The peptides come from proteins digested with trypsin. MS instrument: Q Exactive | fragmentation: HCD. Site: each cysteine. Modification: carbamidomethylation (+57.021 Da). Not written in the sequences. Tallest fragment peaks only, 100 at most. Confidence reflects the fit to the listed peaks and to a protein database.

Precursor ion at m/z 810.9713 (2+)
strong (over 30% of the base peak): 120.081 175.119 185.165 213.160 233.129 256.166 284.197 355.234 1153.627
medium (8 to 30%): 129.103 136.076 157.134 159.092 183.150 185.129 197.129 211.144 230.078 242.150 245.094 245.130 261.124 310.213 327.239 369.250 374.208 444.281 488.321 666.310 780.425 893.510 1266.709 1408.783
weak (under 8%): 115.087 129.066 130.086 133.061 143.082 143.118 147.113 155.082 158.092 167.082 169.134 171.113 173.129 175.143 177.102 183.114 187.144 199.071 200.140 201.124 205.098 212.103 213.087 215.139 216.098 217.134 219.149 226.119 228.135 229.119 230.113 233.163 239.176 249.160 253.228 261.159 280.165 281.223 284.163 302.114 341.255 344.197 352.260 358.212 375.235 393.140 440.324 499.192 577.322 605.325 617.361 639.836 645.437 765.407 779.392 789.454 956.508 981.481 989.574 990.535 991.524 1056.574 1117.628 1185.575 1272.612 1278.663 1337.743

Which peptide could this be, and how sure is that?
VIAALPYLYEISLR
Match confidence: firm
Other contenders: nothing close

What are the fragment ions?
115.087 int. AA-28
136.076 imm. Y
143.082 int. AA
157.134 int. IA-28
158.092 y1-17
173.129 int. IS-28
175.119 y1
183.114 int. IS-18
183.150 int. LP-28
185.129 int. IA
185.165 a2
201.124 int. IS
211.144 int. LP
213.160 b2
233.129 int. PY-28
256.166 int. IAA
261.124 int. PY
284.197 b3
327.239 a4
355.234 b4
358.212 y3-17
369.250 int. IAAL
374.208 int. LPY
375.235 y3
488.321 y4
577.322 y9(2+)
617.361 y5
666.310 int. PYLYE
780.425 y6
893.510 y7
1056.574 y8
1153.627 y9
1266.709 y10
1337.743 y11
1408.783 y12

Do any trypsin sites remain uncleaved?
None were missed.

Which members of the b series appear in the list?
b2, b3 and b4.

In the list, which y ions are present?
y1, y3, y4, y5, y6, y7, y8, y9, y10, y11 and y12.